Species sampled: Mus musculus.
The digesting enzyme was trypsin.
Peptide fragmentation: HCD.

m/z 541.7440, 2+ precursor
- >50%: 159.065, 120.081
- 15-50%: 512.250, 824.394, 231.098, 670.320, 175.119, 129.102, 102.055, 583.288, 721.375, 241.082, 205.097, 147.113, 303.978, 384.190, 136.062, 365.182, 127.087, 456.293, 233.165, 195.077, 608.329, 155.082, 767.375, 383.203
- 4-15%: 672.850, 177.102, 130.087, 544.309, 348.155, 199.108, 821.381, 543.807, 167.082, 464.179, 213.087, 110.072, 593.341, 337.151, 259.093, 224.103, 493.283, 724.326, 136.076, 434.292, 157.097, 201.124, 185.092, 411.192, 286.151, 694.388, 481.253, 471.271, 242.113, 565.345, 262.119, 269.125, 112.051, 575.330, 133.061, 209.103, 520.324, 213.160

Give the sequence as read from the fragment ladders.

The neutral mass is 1081.473 Da for the 2+ precursor at m/z 541.7440.

y series, read from the C-terminus, beginning at water plus a proton (19.018):
y1 147.113: +128.095 = K
y? 365.182: +218.069 = tentatively A + M(+15.99), or M + S, order unknown
y? 512.250: +147.068 = F
y? 583.288: +71.038 = A
y? 670.320: +87.032 = S
y? 767.375: +97.055 = P
y? 824.394: +57.019 = G
MH+ - last y ion: 258.09 = tentatively E + E

Result: [258.09 Da]GPSAF[218.069 Da]K, incomplete where a mass is shown.

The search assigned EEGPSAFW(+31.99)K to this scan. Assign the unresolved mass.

Gap 258.09 -> EE (258.085)
Gap 218.069 -> W(+31.99) (218.069)
Peptide mass: 1081.472 Da (calculated).

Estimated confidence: highly likely
Explained peaks: a1 102.055 | Imm-F 120.081 | y1-H2O 129.102 | y1-NH3 130.087 | y1 147.113 | internal GPS-H2O 224.103 | a2 231.098 | b2-H2O 241.082 | internal GPS 242.113 | b2 259.093 | y2-NH3 348.155 | y2 365.182 | y6²⁺ 384.190 | y3 512.250 | y4 583.288 | y5 670.320 | y6 767.375 | y7 824.394